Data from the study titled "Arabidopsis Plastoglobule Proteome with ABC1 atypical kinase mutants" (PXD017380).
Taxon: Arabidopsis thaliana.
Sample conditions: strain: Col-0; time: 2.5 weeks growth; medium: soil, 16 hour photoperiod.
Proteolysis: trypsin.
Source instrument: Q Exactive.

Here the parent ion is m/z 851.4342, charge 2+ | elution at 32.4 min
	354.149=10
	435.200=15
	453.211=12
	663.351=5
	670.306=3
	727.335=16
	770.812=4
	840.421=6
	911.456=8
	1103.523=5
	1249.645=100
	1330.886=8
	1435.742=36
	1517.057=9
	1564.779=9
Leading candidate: HESVPLQAIGSSFSDK (confidence 99%)
Mods: none
Elemental formula: C74H116N20O26
Precursor neutral mass: 1700.854 Da
Order not fixed by the main ion series: S3-V4, P5-L6, S11-K16
Fragment assignments:
m/z 670.306: y6
m/z 727.335: y7
m/z 840.421: y8
m/z 911.456: y9
m/z 1249.645: y12
m/z 1435.742: y14
m/z 1564.779: y15
m/z 453.211: b4
m/z 663.351: b6
m/z 435.200: b4-H2O